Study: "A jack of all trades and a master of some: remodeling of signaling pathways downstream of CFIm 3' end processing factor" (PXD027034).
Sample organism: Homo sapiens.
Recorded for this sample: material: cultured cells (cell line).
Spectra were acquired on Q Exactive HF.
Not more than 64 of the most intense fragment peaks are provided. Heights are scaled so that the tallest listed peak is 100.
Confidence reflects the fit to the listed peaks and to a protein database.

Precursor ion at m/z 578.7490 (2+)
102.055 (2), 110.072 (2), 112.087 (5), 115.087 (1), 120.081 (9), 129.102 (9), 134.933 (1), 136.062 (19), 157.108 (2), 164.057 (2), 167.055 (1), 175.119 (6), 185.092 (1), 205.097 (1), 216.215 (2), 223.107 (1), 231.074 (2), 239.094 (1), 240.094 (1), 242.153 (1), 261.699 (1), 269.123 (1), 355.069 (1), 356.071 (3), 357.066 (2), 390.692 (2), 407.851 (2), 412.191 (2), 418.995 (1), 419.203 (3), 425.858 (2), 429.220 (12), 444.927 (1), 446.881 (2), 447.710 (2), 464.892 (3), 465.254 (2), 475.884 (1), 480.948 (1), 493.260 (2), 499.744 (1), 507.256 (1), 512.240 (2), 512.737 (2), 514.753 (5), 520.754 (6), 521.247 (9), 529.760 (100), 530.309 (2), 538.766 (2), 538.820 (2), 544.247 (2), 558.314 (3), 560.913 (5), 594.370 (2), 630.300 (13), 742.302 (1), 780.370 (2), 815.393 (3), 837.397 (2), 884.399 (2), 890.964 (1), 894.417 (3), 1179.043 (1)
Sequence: FGGPRDQGS(+79.97)R
Confidence in the match: 99%
Mods: phosphorylation on S9
Theoretical neutral mass: 1155.4822 Da
Precursor error: +1.0 ppm
Precursor neutral mass: 1155.483 Da
Ion assignments: 112.087 (Imm-R-NH3), 120.081 (Imm-F), 157.108 (y1-H2O), 175.119 (y1), 205.097 (b2), 429.220 (y4-H3PO4), 529.760 (prec-H3PO4^2), 544.247 (y5-H3PO4), 630.300 (b6), 815.393 (b8), 884.399 (b9-H3PO4)